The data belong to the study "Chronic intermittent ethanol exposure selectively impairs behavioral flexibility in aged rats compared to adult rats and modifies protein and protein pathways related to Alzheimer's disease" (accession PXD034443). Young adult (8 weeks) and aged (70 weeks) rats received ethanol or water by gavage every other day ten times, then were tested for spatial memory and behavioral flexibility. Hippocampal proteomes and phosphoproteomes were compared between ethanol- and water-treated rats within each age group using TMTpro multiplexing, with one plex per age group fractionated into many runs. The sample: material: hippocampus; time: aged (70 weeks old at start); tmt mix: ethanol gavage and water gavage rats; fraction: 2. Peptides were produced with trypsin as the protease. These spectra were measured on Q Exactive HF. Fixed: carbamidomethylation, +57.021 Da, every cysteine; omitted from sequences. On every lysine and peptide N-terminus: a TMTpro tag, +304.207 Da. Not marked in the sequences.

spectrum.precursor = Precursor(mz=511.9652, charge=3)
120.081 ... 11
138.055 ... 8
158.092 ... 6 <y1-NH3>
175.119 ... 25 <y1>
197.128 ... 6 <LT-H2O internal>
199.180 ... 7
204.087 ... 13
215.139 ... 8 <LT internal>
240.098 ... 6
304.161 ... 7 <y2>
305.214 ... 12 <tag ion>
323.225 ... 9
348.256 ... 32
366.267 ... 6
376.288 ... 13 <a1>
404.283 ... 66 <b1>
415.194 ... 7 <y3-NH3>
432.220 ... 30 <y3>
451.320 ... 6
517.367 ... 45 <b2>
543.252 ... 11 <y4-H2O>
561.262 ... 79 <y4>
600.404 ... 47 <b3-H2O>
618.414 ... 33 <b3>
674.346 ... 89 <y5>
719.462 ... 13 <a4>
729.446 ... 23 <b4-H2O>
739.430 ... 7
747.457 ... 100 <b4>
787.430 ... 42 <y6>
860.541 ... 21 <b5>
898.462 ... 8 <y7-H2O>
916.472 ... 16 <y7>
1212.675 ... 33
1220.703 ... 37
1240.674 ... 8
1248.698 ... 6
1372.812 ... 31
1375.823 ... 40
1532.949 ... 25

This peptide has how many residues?
Peptide length = 10 residues.

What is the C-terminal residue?
It is arginine (R).

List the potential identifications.
#1 VLTELLEQER [99%]